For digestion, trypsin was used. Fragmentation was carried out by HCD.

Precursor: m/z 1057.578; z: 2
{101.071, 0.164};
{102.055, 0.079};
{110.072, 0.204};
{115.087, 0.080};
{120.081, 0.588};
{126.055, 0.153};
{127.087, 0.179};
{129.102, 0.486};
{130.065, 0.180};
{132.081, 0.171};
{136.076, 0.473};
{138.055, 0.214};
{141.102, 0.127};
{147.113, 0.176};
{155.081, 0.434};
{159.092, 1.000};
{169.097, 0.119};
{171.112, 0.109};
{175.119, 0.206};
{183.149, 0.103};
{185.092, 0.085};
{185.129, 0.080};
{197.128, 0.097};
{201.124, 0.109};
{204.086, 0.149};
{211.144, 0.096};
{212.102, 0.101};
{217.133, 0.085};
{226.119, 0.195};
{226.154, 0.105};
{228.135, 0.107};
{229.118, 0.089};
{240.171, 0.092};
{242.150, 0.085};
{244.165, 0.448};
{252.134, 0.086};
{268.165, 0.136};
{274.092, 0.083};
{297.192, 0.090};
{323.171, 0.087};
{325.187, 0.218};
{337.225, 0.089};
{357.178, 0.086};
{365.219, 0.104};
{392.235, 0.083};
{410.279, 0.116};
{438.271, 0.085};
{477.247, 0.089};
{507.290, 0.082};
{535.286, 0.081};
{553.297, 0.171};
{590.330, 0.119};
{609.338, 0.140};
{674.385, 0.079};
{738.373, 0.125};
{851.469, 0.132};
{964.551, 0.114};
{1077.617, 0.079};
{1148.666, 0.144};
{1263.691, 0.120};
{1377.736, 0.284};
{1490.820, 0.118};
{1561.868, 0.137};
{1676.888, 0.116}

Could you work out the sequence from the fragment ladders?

Neutral mass 2113.141 Da (precursor m/z 1057.578, 2+).

The y ladder begins at 19.018 (water plus a proton) and is read from the C-terminus:
y1 175.119: +156.101 = R
y? 609.338: +434.219 = a gap that this step does not resolve
y? 738.373: +129.035 = E
y? 964.551: +226.178 = a mass that would fit L/I + L/I
y? 1148.666: +184.115 = a gap that fits A + L/I (order open)
y? 1377.736: +229.070 = a gap that fits D + N (order open)
y? 1490.820: +113.084 = L/I
y? 1561.868: +71.048 = A
y? 1676.888: +115.020 = D
MH+ exceeds the last y ion by 437.26, corresponding to a gap that this step does not resolve

b series, reading in from the N-terminus, initial value a proton (1.007):
b2 155.081: +154.074 = a gap that fits G + P (order open)
b3 268.165: +113.084 = L/I
b4 325.187: +57.022 = G
b5 438.271: +113.084 = L/I
b6 553.297: +115.026 = D
b? 851.469: +298.172 = a gap that this step does not resolve
b? 1263.691: +412.222 = a gap that this step does not resolve

Given the precursor mass, the b ion at 851.469 and the y ion at 1377.736 break bonds that are 114.05 apart: N
Given the precursor mass, the b ion at 851.469 and the y ion at 1148.666 break bonds that are 115.02 apart: D
Given the precursor mass, the b ion at 1263.691 and the y ion at 964.551 break bonds that are 113.09 apart: L/I
Given the precursor mass, the b ion at 1263.691 and the y ion at 738.373 break bonds that are 113.09 apart: L/I

Together the steps give [154.074 Da]LGLDALND[184.115 Da]LLE[434.219 Da]R, with each open stretch written as its mass. Mass does not tell L from I, so L stands for either.

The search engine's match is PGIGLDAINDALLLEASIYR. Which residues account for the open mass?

PG accounts for the 154.074 gap (calc. 154.074).
AL accounts for the 184.115 gap (calc. 184.121).
ASIY accounts for the 434.219 gap (calc. 434.217).
Total: 2113.142 Da calculated, 2113.141 Da from the precursor.

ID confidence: 0.99
Peak labels: 175.119 [y1], 609.338 [y5], 738.373 [y6], 964.551 [y8], 1148.666 [y10], 1377.736 [y12], 1490.820 [y13], 1561.868 [y14], 1676.888 [y15], 155.081 [b2], 268.165 [b3], 325.187 [b4], 438.271 [b5], 553.297 [b6], 851.469 [b9], 1263.691 [b13], 535.286 [b6-H2O], 127.087 [a2], 240.171 [a3], 297.192 [a4], 410.279 [a5], 228.135 [internal-GIG], 357.178 [internal-GLDA], 102.055 [Imm-E], 136.076 [Imm-Y]